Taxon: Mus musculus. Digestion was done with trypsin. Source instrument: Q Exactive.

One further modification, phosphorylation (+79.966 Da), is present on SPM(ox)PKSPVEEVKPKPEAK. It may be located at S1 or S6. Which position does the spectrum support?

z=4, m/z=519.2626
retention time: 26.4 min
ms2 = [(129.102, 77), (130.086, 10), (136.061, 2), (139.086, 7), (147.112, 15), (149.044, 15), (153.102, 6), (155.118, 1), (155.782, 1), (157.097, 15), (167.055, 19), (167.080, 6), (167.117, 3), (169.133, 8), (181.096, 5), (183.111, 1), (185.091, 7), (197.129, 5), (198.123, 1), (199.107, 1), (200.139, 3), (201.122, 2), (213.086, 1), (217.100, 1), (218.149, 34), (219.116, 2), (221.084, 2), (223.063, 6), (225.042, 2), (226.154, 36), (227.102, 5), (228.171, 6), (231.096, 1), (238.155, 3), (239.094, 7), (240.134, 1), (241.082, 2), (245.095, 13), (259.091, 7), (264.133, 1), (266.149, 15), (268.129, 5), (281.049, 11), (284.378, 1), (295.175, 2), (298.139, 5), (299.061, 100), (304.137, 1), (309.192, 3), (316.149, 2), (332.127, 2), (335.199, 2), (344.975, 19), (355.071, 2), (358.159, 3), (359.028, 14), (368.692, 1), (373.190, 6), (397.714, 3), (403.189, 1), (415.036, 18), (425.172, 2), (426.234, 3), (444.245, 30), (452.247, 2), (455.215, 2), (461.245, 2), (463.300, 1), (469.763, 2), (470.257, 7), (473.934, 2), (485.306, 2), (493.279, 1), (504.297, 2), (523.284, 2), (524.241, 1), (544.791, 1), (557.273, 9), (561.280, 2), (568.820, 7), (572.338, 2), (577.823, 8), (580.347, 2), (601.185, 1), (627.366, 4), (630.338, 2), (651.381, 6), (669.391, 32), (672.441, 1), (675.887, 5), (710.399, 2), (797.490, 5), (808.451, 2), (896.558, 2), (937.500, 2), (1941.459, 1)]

The answer is S6, corresponding to SPM(ox)PKS(ph)PVEEVKPKPEAK. b_2 at 185.091, b_3 at 332.127 and b_5 at 557.273 will fit S6 but will not fit S1.

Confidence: 0.99
Fragment matches:
147.112 → y_1 +K
218.149 → y_2 +A
444.245 → y_4 +PE
572.338 → y_5 +K
669.391 → y_6 +P
335.199 → y_6(2+)
797.490 → y_7 +K
896.558 → y_8 +V
577.823 → y_10(2+) +EE
675.887 → y_12(2+) +PV
185.091 → b_2 +SP
332.127 → b_3 +M(ox)
557.273 → b_5 +PK
129.102 → y_1-H2O
130.086 → y_1-NH3
200.139 → y_2-H2O
201.122 → y_2-NH3
426.234 → y_4-H2O
651.381 → y_6-H2O
504.297 → y_9-H2O(2+)
568.820 → y_10-H2O(2+)
710.399 → y_13-H3PO4(2+)
167.080 → b_2-H2O
268.129 → b_3-CH4SO
493.279 → b_5-CH4SO
157.097 → a_2
298.139 → internal PEA
358.159 → internal VEE
373.190 → internal M(ox)PK
452.247 → internal PKPE
455.215 → internal PVEE
523.284 → internal PKPEA